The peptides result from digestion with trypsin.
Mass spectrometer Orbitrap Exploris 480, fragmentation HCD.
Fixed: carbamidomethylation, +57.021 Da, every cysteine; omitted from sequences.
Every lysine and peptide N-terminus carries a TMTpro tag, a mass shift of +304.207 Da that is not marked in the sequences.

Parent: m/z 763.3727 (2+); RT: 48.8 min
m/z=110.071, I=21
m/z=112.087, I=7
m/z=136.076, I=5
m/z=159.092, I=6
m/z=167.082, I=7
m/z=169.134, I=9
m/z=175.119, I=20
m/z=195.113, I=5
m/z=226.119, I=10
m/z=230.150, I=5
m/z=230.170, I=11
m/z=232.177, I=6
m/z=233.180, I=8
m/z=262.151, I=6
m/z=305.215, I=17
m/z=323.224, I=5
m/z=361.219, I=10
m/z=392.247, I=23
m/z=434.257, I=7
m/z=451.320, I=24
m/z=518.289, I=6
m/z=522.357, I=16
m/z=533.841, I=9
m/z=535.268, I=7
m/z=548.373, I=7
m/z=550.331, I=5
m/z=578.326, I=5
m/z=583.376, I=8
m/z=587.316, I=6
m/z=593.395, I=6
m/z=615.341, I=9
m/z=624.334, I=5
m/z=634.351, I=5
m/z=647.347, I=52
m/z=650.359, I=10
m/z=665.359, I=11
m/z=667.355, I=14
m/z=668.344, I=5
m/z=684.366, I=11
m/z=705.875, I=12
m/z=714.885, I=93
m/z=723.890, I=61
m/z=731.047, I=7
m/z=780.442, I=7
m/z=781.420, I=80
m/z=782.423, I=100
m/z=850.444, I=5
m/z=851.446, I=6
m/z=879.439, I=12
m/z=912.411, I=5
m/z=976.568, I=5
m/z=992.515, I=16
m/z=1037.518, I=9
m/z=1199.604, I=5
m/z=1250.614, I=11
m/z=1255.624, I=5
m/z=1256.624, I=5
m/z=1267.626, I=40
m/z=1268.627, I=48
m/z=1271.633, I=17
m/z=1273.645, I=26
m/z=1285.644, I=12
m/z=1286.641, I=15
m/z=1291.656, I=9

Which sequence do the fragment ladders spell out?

The precursor ion (m/z 763.3727, charge 2+) has a neutral mass of 1524.731 Da.

Beginning at water plus a proton (19.018), read the y ions from the C-terminus:
y1 175.119: +156.101 = R
y2 262.151: +87.032 = S
y3 361.219: +99.068 = V
y5 587.316: +226.097 = possibly E + P (order not shown)
y6 684.366: +97.050 = P
y7 781.420: +97.054 = P
From the last y ion to the whole peptide (MH+): 744.32 = a gap (residues unknown)

b series, N-terminal residue first, counted from a proton (1.007):
b1 392.247: +391.240 = S with the terminal +304.21
b2 578.326: +186.079 = W

From b 578.326, y 781.420 and the neutral mass: 167.00 = S(+79.97)

What the steps support is SWS(+79.97)PP(226.097 Da)VSR; they leave the rest open.

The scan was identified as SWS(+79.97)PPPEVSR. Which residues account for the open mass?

Gap 226.097 -> PE (226.095)
Total: 1524.730 Da calculated, 1524.731 Da from the precursor.

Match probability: 0.99
Explained peaks: y7 781.420; b3-H3PO4 647.347; b1 392.247; y1 175.119; cleaved tag 305.215; y6 684.366; y3 361.219; R-NH3 immonium 112.087; W immonium 159.092; y5 587.316; y2 262.151; b2 578.326; a2 550.331; y8-H3PO4 850.444